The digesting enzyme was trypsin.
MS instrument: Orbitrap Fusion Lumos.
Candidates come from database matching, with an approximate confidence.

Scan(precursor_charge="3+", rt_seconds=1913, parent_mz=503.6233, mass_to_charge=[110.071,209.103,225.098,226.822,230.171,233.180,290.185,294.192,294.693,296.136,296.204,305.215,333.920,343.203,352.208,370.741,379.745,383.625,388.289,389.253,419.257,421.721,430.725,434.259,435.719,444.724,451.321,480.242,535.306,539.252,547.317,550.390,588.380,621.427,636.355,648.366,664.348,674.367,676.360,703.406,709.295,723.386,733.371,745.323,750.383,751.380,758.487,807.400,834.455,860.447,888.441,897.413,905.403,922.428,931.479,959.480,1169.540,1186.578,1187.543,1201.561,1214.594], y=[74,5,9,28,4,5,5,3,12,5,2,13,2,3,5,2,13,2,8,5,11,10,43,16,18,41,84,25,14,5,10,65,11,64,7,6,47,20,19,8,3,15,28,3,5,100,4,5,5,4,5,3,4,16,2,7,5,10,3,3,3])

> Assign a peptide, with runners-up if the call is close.
(tmtpro)-Q(deam)TESHAVK(tmtpro)
Probability correct: 0.99

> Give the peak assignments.
110.071 = imm(H), 209.103 = internal HA, 225.098 = internal SH, 296.136 = internal SHA, 305.215 = intact tag, 379.745 = y4 2+, 434.259 = b1, 435.719 = b5-H2O 2+, 444.724 = b5 2+, 451.321 = y1, 480.242 = b6 2+, 535.306 = b2, 550.390 = y2, 621.427 = y3, 636.355 = a3, 664.348 = b3, 723.386 = a4, 733.371 = b4-H2O, 751.380 = b4, 758.487 = y4, 860.447 = a5, 888.441 = b5, 931.479 = a6, 959.480 = b6